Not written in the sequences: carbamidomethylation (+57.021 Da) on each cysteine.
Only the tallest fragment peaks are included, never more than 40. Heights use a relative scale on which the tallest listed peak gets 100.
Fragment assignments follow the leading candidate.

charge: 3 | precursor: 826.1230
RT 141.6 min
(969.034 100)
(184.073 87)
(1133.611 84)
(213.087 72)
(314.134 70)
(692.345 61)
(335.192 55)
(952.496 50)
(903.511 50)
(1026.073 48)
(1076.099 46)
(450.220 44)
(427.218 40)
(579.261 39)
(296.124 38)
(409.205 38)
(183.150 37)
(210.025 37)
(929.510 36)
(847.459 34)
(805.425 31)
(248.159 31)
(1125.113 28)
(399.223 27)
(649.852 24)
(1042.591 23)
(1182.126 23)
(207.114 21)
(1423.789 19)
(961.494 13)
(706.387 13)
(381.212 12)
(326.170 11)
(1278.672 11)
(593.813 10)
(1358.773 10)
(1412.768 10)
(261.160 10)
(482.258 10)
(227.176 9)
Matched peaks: 248.159 [y2+ +TK]; 335.192 [y3+ +S]; 450.220 [y4+ +D]; 579.261 [y5+ +E]; 692.345 [y6+ +L]; 805.425 [y7+ +I]; 952.496 [y8+ +F]; 903.511 [y15++]; 969.034 [y16++ +M]; 1076.099 [y18++ +TI]; 1133.611 [y19++ +D]; 1182.126 [y20++ +P]; 326.170 [b3+ +LPD]; 427.218 [b4+ +T]; 649.852 [b11++]; 706.387 [b12++ +L]; 409.205 [b4-H2O+]; 183.150 [a2+]; 399.223 [a4+]; 213.087 [internal-PD]; 227.176 [internal-LL]; 261.160 [internal-FL]; 296.124 [internal-PDT-H2O]; 314.134 [internal-PDT]
Potential peptides:
#1 LPDTIMLNRPFLLFILEDSTK (prob. 99%)
Precursor error: +1.0 ppm | Share of listed intensity explained: 71% | Backbone bonds with an ion: 15 of 20 | Protein: Alpha-1-antitrypsin homolog (LOC106608112, A0A1S3SAE4) | Protein positions: 392-412 | Species: Salmo salar | Neutral mass: 2475.347 Da | Specificity: one end was not made by the enzyme | Order not fixed by the main ion series: L7-F11, T20-K21

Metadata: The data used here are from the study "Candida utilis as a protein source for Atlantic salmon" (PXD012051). Sample: Salmo salar. Conditions of this sample: material: blood plasma. The enzyme used for digestion was trypsin. Recorded on Q Exactive.